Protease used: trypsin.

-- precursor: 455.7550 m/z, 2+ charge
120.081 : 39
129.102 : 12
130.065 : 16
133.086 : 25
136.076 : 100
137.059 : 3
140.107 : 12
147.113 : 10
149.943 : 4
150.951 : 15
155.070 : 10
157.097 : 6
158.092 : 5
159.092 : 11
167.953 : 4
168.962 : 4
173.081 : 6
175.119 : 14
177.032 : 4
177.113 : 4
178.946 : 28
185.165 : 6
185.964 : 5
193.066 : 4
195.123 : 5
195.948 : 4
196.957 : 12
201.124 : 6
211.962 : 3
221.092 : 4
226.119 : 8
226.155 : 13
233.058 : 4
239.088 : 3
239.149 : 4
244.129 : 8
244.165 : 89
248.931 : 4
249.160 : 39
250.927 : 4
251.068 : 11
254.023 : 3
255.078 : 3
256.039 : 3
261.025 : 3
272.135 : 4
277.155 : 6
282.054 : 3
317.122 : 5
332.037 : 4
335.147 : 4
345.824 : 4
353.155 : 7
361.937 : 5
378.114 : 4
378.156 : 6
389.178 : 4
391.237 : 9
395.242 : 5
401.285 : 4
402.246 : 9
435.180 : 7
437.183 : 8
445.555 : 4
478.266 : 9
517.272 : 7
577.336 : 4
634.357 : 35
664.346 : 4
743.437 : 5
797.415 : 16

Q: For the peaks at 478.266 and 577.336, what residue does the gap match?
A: The gap is 99.070, which matches valine (V), residue mass 99.068.

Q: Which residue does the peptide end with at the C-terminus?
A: The residue is lysine (K).

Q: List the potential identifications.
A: IYGVSFPK
Estimated confidence: 0.99

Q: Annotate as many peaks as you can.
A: imm(F) = 120.081 | y1-H2O = 129.102 | imm(Y) = 136.076 | y1 = 147.113 | internal-GV = 157.097 | internal-YG = 221.092 | internal-GVS-H2O = 226.119 | y2-H2O = 226.155 | internal-GVS = 244.129 | y2 = 244.165 | a2 = 249.160 | b2 = 277.155 | y3 = 391.237 | y4 = 478.266 | y5 = 577.336 | y6 = 634.357 | y7 = 797.415